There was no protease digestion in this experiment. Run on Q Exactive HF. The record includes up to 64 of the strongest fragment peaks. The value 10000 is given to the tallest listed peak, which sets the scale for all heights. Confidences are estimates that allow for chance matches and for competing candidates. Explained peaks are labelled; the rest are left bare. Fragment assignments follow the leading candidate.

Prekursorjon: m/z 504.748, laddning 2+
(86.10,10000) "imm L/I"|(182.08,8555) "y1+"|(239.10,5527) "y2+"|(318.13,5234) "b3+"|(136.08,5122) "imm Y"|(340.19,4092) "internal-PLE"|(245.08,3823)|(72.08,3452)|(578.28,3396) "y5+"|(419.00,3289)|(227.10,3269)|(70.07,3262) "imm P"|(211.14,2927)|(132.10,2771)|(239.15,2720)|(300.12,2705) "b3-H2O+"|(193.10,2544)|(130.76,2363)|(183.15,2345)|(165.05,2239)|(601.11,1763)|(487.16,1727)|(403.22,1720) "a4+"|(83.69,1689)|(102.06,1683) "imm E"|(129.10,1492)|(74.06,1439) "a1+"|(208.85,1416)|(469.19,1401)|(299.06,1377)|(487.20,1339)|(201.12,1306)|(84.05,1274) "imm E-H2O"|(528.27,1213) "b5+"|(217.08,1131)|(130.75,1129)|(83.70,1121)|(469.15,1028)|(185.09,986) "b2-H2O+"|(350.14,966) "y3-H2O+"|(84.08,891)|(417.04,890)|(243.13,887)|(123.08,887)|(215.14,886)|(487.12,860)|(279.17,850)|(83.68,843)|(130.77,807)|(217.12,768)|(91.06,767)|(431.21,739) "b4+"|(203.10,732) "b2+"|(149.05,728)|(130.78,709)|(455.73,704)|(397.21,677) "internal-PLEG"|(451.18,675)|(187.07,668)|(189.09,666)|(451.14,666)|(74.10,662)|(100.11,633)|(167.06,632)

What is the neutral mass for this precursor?
The neutral mass is 1007.481 Da, from (m/z − 1.00728) × 2.

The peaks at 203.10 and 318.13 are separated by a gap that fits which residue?
Subtraction gives 115.03, which matches the residue mass of aspartate (D) (115.03).

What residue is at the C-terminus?
Tyrosine (Y).

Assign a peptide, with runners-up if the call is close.
TTDIPLEGY
Confidence: confident, 99%

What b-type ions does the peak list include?
b2, b3, b4 and b5.

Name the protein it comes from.
Phosphatidylinositol 3,4,5-trisphosphate-dependent Rac exchanger 1 protein (PREX1, Q8TCU6), residues 183 to 191.